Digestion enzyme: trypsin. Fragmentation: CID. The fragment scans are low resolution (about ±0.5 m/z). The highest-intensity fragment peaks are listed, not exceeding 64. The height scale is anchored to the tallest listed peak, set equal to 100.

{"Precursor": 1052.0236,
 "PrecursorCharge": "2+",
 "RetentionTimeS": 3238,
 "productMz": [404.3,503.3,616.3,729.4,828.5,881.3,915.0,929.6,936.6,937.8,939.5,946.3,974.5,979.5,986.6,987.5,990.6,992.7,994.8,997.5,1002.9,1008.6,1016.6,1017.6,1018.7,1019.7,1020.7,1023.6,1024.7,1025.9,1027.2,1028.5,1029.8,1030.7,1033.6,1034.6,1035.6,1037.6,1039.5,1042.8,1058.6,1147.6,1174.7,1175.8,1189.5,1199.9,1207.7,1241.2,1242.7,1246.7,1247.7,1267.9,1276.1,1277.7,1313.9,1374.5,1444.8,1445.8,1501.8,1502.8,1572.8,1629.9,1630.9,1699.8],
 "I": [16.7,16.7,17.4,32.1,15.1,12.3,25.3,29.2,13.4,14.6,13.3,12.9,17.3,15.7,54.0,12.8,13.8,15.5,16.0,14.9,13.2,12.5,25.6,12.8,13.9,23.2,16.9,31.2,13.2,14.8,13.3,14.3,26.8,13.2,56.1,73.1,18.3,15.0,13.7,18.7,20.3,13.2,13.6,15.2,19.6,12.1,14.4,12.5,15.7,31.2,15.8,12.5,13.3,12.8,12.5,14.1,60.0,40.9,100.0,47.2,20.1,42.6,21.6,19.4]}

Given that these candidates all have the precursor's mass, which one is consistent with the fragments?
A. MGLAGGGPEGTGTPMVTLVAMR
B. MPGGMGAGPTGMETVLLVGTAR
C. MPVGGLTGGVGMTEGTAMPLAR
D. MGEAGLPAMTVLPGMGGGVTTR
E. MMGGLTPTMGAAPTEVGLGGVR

MPGGMGAGPTGMETVLLVGTAR (B).

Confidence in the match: 99%
Peak annotations: y_15 (1501.8); y_14 (1444.8); y_21(2+) (986.6); y_15 13C (1502.8); y_17 (1629.9); y_14 13C (1445.8); y_7 (729.4); y_12 (1246.7); y_9 (929.6); y_17 13C (1630.9); y_10 (1058.6); y_16 (1572.8); y_11 (1189.5); b_18 (1699.8); y_6 (616.3); y_5 (503.3); y_4 (404.3); y_12 13C (1247.7); y_8 (828.5); b_15 (1374.5)